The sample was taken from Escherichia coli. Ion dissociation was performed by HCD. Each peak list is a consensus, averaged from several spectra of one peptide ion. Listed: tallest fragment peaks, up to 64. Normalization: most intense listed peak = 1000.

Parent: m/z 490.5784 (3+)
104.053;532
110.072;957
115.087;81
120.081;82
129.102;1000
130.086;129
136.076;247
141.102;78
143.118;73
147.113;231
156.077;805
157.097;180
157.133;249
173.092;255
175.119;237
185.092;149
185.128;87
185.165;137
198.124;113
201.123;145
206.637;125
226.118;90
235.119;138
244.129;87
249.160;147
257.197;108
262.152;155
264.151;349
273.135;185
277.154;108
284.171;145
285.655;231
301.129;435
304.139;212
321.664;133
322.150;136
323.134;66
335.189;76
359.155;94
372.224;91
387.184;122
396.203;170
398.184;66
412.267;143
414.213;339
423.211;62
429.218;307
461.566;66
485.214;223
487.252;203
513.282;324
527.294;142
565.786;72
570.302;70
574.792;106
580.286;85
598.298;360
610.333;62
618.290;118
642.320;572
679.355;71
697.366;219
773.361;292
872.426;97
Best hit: SPHYIVMN[Deamidated]DKKH (99%)
Modifications: deamidation on N8
Protein: Glutamate/gamma-aminobutyrate antiporter (gadC, P63235)
Location: 500-511
Organism: Escherichia coli
Residues the ladder does not order: none
Ions assigned:
156.077: y1
284.171: y2
412.267: y3
206.637: y3++
527.294: y4
264.151: y4++
642.320: y5
321.664: y5++
773.361: y6
387.184: y6++
872.426: y7
574.792: y9++
429.218: y10+++
461.566: y11+++
185.092: b2
322.150: b3
485.214: b4
598.298: b5
697.366: b6
198.124: y3-NH3++
565.786: y9-H2O++
304.139: b3-H2O
580.286: b5-H2O
679.355: b6-H2O
157.097: a2
570.302: a5
235.119: int(PH)
244.129: int(DK)
249.160: int(YI-CO)
257.197: int(KK)
273.135: int(HY-CO)
277.154: int(YI)
301.129: int(HY)
359.155: int(N[Deamidated]DK)
372.224: int(DKK)
398.184: int(PHY)
414.213: int(HYI)
487.252: int(N[Deamidated]DKK)
513.282: int(HYIV)
610.333: int(PHYIV)
104.053: M immonium
110.072: H immonium
136.076: Y immonium